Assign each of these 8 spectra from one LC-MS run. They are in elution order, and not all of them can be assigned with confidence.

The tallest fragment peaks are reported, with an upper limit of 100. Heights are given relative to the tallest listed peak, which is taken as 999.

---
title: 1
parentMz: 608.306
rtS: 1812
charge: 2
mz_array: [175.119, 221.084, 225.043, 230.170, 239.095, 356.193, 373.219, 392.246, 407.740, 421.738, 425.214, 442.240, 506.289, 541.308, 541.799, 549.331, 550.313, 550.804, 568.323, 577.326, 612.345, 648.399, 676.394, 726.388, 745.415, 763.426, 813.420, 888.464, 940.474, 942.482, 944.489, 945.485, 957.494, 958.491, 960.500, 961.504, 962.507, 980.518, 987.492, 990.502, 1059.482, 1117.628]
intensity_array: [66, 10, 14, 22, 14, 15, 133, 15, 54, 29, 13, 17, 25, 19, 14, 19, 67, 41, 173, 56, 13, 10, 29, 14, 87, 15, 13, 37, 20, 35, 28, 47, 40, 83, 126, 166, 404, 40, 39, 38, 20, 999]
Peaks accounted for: {"y1": 175.119, "y3-NH3": 356.193, "y3": 373.219, "b1": 392.246, "y4-H3PO4": 442.240, "b2": 506.289, "y5-H3PO4": 541.308, "a3": 549.331, "b3": 577.326, "y6-H3PO4": 612.345, "a4": 648.399, "b4": 676.394, "y7-H3PO4": 726.388, "b5-H3PO4": 745.415}
Candidates, best first:
  [TMTpro]-SNAVS[Phospho]PTR, firm

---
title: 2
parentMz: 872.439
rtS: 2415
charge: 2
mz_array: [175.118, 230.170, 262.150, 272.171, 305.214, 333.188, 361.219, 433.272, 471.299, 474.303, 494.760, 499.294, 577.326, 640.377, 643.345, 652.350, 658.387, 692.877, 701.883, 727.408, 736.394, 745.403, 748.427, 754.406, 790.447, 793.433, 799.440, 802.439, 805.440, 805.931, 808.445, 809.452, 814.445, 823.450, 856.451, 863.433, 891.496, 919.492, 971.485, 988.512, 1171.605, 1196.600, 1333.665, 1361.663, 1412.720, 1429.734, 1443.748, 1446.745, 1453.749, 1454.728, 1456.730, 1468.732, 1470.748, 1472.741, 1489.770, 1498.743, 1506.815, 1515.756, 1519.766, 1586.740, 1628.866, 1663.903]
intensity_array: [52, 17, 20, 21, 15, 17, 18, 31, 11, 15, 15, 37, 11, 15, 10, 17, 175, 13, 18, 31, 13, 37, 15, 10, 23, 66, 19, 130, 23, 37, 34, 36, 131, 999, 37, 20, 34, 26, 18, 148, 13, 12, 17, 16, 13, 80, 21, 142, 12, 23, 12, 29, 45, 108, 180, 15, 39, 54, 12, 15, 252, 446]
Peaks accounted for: {"y1": 175.118, "y2": 262.150, "intact tag": 305.214, "y3": 361.219, "b1": 433.272, "y4": 474.303, "b7-H3PO4++": 494.760, "b3": 577.326, "y6-H2O": 640.377, "b10-H3PO4++": 643.345, "y6": 658.387, "b11-H3PO4++": 692.877, "y7-H3PO4": 727.408, "b12-H3PO4++": 736.394, "b5": 790.447, "p-H3PO4++": 823.450, "y8-H3PO4": 856.451, "p-H2O++": 863.433, "a6": 891.496, "b6": 919.492, "b7-H3PO4": 988.512}
Candidates, best first:
  [TMTpro]-QGSGRES[Phospho]PSLVSR, firm

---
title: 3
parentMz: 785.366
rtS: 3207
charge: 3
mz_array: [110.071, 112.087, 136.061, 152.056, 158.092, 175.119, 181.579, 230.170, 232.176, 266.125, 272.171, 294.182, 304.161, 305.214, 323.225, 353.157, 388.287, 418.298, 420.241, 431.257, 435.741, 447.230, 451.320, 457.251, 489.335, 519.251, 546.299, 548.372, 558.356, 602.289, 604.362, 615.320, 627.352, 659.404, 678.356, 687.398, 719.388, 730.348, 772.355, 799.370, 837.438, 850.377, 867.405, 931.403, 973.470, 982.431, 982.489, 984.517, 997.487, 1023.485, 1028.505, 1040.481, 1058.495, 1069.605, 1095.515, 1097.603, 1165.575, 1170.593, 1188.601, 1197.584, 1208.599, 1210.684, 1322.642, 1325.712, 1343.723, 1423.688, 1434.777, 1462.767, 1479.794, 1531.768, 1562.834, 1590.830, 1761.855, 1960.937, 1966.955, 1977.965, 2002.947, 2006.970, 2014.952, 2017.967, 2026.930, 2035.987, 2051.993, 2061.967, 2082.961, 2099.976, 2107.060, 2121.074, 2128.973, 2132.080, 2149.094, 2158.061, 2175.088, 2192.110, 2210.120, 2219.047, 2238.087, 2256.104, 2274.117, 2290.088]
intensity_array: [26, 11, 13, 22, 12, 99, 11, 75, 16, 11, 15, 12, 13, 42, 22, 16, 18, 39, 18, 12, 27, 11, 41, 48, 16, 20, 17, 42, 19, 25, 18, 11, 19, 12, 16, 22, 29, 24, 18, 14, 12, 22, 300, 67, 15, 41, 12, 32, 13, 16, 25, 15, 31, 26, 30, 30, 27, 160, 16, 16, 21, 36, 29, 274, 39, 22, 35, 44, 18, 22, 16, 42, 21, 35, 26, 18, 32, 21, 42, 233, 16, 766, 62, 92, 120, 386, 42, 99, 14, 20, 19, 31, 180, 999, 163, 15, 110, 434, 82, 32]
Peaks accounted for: {"imm(H)": 110.071, "imm(R-NH3)": 112.087, "y1-NH3": 158.092, "y1": 175.119, "b3-H3PO4++": 294.182, "y2": 304.161, "intact tag": 305.214, "b2-H3PO4": 431.257, "b6-H3PO4++": 435.741, "y4": 519.251, "y5-CH4SO": 602.289, "y6-CH4SO": 730.348, "y7-CH4SO": 867.405, "y7": 931.403, "y8-CH4SO": 982.431, "b7-H3PO4": 984.517, "y9-CH4SO": 1095.515, "b8-H3PO4": 1097.603, "y10-CH4SO": 1208.599, "b9-H3PO4": 1210.684, "y11-CH4SO": 1322.642, "b10-H3PO4": 1325.712, "b10": 1423.688, "b11-H3PO4": 1462.767, "b12-H3PO4": 1590.830, "y15-CH4SO": 1761.855}
Candidates, best first:
  [TMTpro]-GS[Phospho]RGPENLLDHQM[Oxidation]NTER, good

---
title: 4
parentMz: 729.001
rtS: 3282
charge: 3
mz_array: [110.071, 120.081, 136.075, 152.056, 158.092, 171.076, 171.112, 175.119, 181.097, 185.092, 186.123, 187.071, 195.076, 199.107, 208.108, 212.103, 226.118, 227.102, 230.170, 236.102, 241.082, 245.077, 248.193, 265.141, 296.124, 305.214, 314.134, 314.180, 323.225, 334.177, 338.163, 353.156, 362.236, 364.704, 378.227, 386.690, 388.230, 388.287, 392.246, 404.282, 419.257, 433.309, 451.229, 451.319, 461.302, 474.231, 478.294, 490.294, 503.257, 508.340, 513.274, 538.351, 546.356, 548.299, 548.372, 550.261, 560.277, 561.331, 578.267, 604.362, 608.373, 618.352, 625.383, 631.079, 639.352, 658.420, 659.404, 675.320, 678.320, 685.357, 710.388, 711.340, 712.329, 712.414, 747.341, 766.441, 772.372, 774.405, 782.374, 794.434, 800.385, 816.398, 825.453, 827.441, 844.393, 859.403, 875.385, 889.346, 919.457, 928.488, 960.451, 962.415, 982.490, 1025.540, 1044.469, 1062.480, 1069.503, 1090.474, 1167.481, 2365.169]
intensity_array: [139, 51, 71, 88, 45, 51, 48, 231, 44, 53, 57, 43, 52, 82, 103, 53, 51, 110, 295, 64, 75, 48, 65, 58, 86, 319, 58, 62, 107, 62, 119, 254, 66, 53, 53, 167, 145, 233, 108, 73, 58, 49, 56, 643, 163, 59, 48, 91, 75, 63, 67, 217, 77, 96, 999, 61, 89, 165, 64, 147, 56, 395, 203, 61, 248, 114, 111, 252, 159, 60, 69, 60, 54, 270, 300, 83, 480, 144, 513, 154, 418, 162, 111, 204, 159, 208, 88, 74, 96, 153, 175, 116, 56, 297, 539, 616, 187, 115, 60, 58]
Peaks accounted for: {"imm(H)": 110.071, "imm(F)": 120.081, "internal DPT-H2O": 296.124, "intact tag": 305.214, "internal DPT": 314.134, "b1": 392.246, "y1-H2O": 433.309, "y1": 451.319, "b6-H3PO4++": 474.231, "y7++": 513.274, "y2": 538.351, "b3-H3PO4": 548.299, "y3": 625.383, "b4-H3PO4": 685.357, "y4": 712.414, "b5-H3PO4": 800.385, "y5": 827.441, "y6": 928.488, "y7": 1025.540, "b7-H3PO4": 1062.480}
Candidates, best first:
  [TMTpro]-SS[Phospho]SHDFDPTDSSSK[TMTpro], tentative
  [TMTpro]-SSS[Phospho]HDFDPTDSSSK[TMTpro], tentative
Too few site-determining ions to place the modification firmly.

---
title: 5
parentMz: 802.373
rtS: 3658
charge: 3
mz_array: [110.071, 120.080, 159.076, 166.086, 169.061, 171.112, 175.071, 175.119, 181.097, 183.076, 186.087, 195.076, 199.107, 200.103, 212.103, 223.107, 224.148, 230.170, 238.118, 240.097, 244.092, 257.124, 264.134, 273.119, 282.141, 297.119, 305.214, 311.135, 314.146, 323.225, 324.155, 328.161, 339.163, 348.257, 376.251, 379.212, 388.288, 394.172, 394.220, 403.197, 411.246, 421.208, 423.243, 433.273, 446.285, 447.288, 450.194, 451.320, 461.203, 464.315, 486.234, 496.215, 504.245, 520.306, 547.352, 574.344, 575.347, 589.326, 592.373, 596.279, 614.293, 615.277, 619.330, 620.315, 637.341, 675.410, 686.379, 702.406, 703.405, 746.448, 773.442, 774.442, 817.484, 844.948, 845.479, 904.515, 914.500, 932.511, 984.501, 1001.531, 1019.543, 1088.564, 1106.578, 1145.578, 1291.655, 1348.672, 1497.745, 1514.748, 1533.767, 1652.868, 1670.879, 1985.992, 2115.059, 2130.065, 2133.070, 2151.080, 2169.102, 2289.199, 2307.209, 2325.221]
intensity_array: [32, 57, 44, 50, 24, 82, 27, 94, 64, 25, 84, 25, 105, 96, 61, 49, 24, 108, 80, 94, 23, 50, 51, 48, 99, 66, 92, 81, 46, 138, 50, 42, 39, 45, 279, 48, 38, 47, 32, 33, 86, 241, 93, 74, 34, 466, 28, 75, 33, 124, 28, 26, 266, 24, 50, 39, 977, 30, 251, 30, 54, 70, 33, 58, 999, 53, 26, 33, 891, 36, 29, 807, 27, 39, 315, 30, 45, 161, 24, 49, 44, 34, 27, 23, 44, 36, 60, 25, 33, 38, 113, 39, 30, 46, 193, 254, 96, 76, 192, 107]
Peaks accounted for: {"imm(F)": 120.080, "internal AS": 159.076, "y1": 166.086, "internal PT-CO": 171.112, "internal SS": 175.071, "internal PT-H2O": 181.097, "internal GQ": 186.087, "internal PT": 199.107, "internal AQ": 200.103, "y2": 223.107, "internal QQ": 257.124, "internal SGQ": 273.119, "intact tag": 305.214, "internal QGQ": 314.146, "y3": 324.155, "internal AQQ": 328.161, "a1": 348.257, "b1": 376.251, "y4-H2O": 403.197, "y4": 421.208, "b2": 447.288, "y5-H3PO4": 504.245, "a3": 547.352, "b3": 575.347, "a4": 675.410, "b4-NH3": 686.379, "b4": 703.405, "a5": 746.448, "b5": 774.442, "a6": 817.484, "b6": 845.479, "a7": 904.515, "b7-H2O": 914.500, "b7": 932.511, "b8-H2O": 1001.531, "b8": 1019.543, "b9-H2O": 1088.564, "b9": 1106.578, "b10-H2O": 1145.578, "b11": 1291.655, "b12": 1348.672}
Candidates, best first:
  [TMTpro]-AAQQAASSSGQGQQAQT[Phospho]PTGF, firm

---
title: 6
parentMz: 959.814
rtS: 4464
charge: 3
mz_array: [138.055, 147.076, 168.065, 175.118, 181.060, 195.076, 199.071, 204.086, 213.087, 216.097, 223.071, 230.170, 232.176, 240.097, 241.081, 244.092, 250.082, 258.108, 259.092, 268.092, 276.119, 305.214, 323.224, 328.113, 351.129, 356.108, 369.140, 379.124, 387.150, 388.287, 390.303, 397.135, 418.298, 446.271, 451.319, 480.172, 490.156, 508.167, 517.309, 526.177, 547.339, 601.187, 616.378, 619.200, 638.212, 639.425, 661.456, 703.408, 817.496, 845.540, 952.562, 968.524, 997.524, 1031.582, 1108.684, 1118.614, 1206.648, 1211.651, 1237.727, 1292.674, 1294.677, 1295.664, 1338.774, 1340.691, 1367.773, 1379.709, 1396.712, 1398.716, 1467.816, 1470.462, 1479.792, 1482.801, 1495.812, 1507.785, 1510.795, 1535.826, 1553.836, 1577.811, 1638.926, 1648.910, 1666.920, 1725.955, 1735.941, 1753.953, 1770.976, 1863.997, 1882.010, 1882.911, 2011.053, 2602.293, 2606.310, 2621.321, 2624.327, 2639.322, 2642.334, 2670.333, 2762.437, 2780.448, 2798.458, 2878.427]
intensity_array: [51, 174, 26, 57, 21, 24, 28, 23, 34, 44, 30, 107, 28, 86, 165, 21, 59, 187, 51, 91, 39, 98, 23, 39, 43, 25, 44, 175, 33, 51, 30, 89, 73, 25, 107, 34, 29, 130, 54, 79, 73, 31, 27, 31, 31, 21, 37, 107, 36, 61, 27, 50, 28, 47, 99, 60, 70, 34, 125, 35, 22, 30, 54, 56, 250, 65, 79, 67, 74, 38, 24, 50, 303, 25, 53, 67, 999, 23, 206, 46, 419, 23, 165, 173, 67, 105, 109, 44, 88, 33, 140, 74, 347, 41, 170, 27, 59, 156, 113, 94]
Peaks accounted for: {"y1": 175.118, "intact tag": 305.214, "y4": 446.271, "y5": 517.309, "y6": 616.378, "y7": 703.408, "y10": 1031.582, "y11": 1118.614, "y13": 1292.674, "y14": 1379.709}
Candidates, best first:
  [TMTpro]-TRSGPLPSSSGS[Phospho]SSSSSQLSVATLGR, speculative
  [TMTpro]-TRSGPLPS[Phospho]SSGSSSSSSQLSVATLGR, speculative
  [TMTpro]-TRSGPLPSS[Phospho]SGSSSSSSQLSVATLGR, speculative
  [TMTpro]-TRSGPLPSSS[Phospho]GSSSSSSQLSVATLGR, speculative
Too few site-determining ions to place the modification firmly.

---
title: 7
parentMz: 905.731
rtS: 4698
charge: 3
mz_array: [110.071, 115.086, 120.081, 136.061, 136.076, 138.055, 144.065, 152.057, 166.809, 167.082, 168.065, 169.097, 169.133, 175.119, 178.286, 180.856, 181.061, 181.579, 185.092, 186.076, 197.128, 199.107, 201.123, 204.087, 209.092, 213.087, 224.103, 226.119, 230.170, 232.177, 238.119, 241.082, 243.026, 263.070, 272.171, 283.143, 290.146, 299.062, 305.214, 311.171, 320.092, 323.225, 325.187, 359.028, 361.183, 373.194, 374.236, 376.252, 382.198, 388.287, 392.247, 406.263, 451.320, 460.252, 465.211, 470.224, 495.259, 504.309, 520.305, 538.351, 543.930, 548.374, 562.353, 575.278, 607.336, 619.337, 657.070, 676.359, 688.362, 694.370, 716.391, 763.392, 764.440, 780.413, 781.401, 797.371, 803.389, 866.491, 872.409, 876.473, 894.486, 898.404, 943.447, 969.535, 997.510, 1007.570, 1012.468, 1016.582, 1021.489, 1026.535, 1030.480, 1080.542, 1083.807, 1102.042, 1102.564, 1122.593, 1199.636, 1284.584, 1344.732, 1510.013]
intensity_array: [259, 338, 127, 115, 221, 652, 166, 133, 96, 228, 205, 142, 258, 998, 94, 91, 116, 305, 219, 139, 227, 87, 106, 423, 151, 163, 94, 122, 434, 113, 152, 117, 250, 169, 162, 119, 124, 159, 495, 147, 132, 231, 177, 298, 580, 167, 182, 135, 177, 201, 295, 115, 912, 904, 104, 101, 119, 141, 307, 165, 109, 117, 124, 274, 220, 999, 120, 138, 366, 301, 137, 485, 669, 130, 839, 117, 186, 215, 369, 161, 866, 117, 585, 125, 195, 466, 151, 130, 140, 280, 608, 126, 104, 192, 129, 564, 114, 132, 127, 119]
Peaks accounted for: {"y1": 175.119, "y2": 290.146, "intact tag": 305.214, "internal DM[Oxidation]G": 320.092, "y3": 361.183, "b1": 392.247, "y4": 460.252, "b2": 520.305, "y5": 575.278, "b3": 607.336, "b4-H2O": 676.359, "y6": 688.362, "b4": 694.370, "b5-H2O": 763.392, "b5": 781.401, "y7": 803.389, "a6": 866.491, "y8-H3PO4": 872.409, "b6-H2O": 876.473, "b6": 894.486, "y9-H3PO4": 943.447, "b7": 1007.570, "y10-H3PO4": 1030.480, "b8": 1122.593}
Candidates, best first:
  [TMTpro]-SQSSSLLDM[Oxidation]GNM[Oxidation]SAS[Phospho]DLDVADR, firm

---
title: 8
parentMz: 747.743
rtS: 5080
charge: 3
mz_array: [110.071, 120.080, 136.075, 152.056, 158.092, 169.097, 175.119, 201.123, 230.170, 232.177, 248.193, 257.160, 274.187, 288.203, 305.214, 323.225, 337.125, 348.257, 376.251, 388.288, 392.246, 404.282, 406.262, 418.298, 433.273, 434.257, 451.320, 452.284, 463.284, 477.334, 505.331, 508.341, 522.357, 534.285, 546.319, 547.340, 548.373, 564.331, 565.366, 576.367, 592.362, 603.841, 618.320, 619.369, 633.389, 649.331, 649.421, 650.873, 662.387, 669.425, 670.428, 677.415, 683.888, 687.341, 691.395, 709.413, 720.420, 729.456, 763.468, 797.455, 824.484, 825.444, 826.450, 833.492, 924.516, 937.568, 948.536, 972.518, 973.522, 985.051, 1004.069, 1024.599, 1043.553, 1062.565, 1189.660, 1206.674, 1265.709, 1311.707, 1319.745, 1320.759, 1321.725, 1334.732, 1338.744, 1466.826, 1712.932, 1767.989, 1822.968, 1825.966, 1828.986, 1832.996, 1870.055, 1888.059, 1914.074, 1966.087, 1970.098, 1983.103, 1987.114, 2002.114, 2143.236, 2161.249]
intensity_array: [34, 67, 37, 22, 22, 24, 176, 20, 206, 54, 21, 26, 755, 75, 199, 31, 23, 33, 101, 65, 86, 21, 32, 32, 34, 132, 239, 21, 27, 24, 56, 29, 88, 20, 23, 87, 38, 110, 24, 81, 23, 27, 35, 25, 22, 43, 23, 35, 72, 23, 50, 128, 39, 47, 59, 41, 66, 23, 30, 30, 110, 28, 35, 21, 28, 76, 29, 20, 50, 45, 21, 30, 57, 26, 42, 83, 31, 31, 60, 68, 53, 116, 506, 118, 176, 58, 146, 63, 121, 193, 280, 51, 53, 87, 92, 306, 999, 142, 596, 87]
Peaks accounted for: {"imm(F)": 120.080, "y1-NH3": 158.092, "y1": 175.119, "y2-NH3": 257.160, "y2": 274.187, "intact tag": 305.214, "a1": 348.257, "b1": 376.251, "b2": 463.284, "b3-H2O": 546.319, "b3": 564.331, "y8-H3PO4++": 603.841, "y5": 618.320, "a4": 649.421, "b4": 677.415, "y6-H3PO4": 687.341, "b9-H3PO4++": 763.468, "b5": 824.484, "b6": 937.568, "b7": 1024.599, "y8-H3PO4": 1206.674, "y10-H3PO4": 1466.826, "y13-H3PO4": 1767.989, "b12-H3PO4": 1870.055}
Candidates, best first:
  [TMTpro]-ASTIFLSK[TMTpro]S[Phospho]QTDVR, firm

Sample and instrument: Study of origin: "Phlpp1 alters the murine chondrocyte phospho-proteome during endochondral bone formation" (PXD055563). Sample organism: Mus musculus. The proteins had been digested by trypsin. Data acquired on Orbitrap Fusion Lumos.